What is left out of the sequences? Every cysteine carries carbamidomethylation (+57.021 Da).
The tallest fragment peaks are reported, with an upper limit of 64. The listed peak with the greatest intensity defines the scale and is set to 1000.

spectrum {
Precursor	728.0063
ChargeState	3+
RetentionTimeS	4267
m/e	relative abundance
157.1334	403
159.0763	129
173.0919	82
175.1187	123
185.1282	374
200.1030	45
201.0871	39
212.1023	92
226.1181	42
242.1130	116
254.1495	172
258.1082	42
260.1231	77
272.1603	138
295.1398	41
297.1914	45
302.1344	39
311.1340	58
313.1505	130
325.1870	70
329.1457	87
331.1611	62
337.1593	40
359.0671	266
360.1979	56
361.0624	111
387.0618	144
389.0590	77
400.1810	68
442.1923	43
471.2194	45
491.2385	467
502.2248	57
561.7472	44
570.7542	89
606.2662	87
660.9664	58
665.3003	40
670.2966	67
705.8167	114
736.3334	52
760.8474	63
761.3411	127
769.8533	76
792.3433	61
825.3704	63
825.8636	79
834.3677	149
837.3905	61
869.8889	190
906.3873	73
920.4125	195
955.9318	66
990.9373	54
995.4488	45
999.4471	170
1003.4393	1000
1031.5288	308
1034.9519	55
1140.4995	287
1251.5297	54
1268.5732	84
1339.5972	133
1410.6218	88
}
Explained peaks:
y1	175.12
y3	360.20
y4	491.24
y5	606.27
y6	792.34
y7	906.39
y8	1003.44
y8++	502.22
y9	1140.50
y9++	570.75
y11	1339.60
y11++	670.30
y12	1410.62
y12++	705.82
y13++	769.85
y14++	834.37
y15++	869.89
y16++	920.41
y17++	955.93
y18++	999.45
b2	185.13
b3	272.16
y9-H2O++	561.75
y10-NH3	1251.53
y13-H2O++	760.85
y13-NH3++	761.34
y14-H2O++	825.37
y14-NH3++	825.86
y18-NH3++	990.94
b3-H2O	254.15
b4-H2O	325.19
b16-H2O++	837.39
b19-H2O++	995.45
a2	157.13
int(AS)	159.08
int(AT)	173.09
int(QA)	200.10
int(AE)	201.09
int(PN)	212.10
int(SAT-H2O)	242.11
int(EQ)	258.11
int(SAT)	260.12
int(TAE)	302.13
int(AEQ-H2O)	311.13
int(AEQ)	329.15
int(ASAT)	331.16
int(AQH)	337.16
int(AEQA)	400.18
Peptide matches:
* LASATAEQAAQHPNWDMGQR | 99%
PTMs: none; Matched intensity: 80%; Bonds covered: 16 of 19; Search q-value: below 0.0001; Protein: 1-deoxy-D-xylulose 5-phosphate reductoisomerase (dxr, Q5LSU9); Organism: Ruegeria pomeroyi

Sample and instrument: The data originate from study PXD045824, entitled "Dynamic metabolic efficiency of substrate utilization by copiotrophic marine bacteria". The study covers Alteromonas macleodii and Ruegeria pomeroyi DSS-3. Cleaved with trypsin. For these measurements the instrument was Orbitrap Fusion.